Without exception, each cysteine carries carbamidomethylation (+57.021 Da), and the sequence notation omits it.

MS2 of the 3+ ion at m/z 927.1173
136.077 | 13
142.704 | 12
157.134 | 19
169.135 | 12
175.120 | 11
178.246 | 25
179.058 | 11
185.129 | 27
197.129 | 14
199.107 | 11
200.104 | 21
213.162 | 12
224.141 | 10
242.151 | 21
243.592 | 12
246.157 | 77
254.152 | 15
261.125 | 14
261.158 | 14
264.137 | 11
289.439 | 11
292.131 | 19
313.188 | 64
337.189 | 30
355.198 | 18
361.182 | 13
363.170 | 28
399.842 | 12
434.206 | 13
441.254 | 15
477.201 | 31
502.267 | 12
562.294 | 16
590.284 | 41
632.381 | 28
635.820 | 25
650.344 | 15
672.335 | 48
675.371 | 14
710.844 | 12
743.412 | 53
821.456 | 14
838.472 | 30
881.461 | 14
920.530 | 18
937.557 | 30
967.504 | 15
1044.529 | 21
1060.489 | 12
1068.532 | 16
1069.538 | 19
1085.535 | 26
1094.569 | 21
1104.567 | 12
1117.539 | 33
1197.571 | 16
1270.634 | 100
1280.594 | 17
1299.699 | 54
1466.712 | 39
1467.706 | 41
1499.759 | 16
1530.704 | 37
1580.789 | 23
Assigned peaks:
  175.120 y1 +R
  246.157 y2 +A
  361.182 y3 +D
  743.412 y7
  967.504 y9 +SH
  1068.532 y10 +T
  1197.571 y11 +E
  1530.704 y13 +WM[+15.9949]
  185.129 b2 +AI
  313.188 b3 +Q
  590.284 y11-H2O++
  1466.712 y13-CH4SO
  157.134 a2
  363.170 int. QYA
  477.201 int. PYTD
  136.077 Y immonium
  1069.538 y10 isotope
  1467.706 y13-CH4SO isotope
Likeliest peptide: AIQYAPYTDLIWM[+15.9949]ETSHPTIADAR (prob. 90%)
Precursor error: -0.8 ppm
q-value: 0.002
Protein: Bifunctional glyoxylate cycle protein (icl-1, Q10663)
Species: Caenorhabditis elegans

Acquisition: Sample source (organism): Caenorhabditis elegans. The sample: material: whole body; genotype: wild type; treatment: Pseudomonas lurida MYb11; time: 12 h post L4 (young adult); medium: peptone-free medium plates. Proteolytic enzyme: trypsin. Note that the data were acquired on Orbitrap Fusion Lumos with HCD fragmentation.